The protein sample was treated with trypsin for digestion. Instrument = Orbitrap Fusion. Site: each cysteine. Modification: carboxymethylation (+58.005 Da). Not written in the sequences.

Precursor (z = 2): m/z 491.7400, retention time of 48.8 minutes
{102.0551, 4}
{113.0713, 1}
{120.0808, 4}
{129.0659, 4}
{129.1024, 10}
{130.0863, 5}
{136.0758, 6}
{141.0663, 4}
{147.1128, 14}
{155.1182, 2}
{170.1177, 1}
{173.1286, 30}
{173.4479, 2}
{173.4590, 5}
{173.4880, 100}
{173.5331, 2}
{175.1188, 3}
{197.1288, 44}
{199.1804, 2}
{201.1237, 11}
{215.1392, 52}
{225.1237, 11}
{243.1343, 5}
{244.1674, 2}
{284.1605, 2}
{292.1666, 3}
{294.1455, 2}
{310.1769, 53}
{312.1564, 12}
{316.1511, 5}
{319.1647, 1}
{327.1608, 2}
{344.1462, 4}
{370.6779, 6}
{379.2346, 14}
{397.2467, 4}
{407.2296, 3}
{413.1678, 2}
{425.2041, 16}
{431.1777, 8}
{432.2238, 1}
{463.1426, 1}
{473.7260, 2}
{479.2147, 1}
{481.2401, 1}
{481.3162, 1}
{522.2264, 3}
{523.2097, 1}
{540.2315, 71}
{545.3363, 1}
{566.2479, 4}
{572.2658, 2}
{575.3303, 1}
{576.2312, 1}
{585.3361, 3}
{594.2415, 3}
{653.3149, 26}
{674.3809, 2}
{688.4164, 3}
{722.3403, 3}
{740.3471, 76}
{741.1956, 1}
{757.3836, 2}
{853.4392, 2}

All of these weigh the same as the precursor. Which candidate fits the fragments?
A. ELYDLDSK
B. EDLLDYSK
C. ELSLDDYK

Answer: C

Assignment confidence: high, 99%
Ion assignments:
m/z 102.06: a1
m/z 129.10: y1-H2O
m/z 130.09: y1-NH3
m/z 136.08: imm. Y
m/z 147.11: y1
m/z 173.13: int LS-CO
m/z 201.12: int LS
m/z 215.14: a2
m/z 225.12: b2-H2O
m/z 243.13: b2
m/z 292.17: y2-H2O
m/z 310.18: y2
m/z 312.16: b3-H2O
m/z 316.15: int SLD
m/z 327.16: y5++
m/z 344.15: int LDD
m/z 370.68: y6++
m/z 425.20: y3
m/z 431.18: int SLDD
m/z 523.21: y4-NH3
m/z 540.23: y4
m/z 653.31: y5
m/z 722.34: y6-H2O
m/z 740.35: y6
m/z 853.44: y7